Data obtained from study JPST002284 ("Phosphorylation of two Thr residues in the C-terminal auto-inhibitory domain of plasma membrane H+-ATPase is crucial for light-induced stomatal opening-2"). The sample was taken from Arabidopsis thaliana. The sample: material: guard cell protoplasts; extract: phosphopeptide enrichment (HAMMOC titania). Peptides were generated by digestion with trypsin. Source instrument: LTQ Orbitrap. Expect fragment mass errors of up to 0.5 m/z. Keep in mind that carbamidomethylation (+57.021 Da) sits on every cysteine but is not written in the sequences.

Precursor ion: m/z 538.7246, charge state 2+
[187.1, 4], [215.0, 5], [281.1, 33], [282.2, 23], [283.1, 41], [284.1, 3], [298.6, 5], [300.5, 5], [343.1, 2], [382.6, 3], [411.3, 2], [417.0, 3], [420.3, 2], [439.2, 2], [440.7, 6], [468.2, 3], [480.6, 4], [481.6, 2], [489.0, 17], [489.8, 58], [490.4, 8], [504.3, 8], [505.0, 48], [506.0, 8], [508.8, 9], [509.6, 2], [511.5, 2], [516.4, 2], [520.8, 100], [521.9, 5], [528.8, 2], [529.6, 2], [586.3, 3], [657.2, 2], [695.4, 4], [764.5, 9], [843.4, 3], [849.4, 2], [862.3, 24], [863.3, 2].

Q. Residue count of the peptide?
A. Peptide length = 10 residues.

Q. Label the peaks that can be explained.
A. 187.1 a2, 215.0 b2, 468.2 y4, 489.8 parent-H3PO4^2, 511.5 b6-H3PO4, 695.4 y7, 764.5 y8-H3PO4, 862.3 y8, 863.3 y8 iso1

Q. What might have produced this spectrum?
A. TLS(+79.97)GGLGS(+79.97)PK (90%); or T(+79.97)LSGGLGS(+79.97)PK (5%)

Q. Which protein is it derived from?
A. IQ domain-containing protein IQM3 (IQM3, Q9LFA4), residues 371 to 380.